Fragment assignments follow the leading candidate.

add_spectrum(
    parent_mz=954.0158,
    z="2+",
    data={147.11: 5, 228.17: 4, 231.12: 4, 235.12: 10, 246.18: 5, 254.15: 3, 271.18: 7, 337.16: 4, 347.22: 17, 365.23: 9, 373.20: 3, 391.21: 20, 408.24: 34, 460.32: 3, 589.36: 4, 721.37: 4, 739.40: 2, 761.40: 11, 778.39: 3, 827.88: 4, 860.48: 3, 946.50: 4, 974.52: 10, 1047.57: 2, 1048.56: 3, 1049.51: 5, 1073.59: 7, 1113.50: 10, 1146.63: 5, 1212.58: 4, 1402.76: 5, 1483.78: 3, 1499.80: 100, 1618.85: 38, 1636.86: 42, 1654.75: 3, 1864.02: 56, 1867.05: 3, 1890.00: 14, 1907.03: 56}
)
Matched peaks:
mz,ion
147.11,y1
246.18,y2
347.22,y3
460.32,y4
589.36,y5
761.40,y7
860.48,y8
974.52,y9
1073.59,y10
1402.76,y13
1499.80,y14
1636.86,y15
271.18,b2
408.24,b3
721.37,b6
1047.57,b9
1146.63,b10
228.17,y2-H2O
1618.85,y15-H2O
254.15,b2-NH3
391.21,b3-NH3
1907.03,precursor
235.12,internal HP
Shortlist: {"(carb)-VKHPSEIVNVGDEITVK": "low", "VK(carb)HPSEIVNVGDEITVK": "low"}
The peaks do not settle the modification site.
From protein: 30S ribosomal protein S1 (rpsA, A0A144M1H7); Protein positions: 228-244; Taxon: Enterobacter cloacae

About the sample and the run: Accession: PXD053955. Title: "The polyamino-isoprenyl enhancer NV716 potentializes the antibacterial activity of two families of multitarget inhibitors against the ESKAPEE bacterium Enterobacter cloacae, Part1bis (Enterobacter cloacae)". Sample source (organism): Enterobacter cloacae. The sample: strain: ATCC 23355; material: cell lysate; extract: streptavidin enrichment of click-labelled proteins. The enzyme used for digestion was trypsin. Measured on Q Exactive Plus. Peaks come from MaxQuant's processed lists, in which most multiply charged fragments are given as 1+.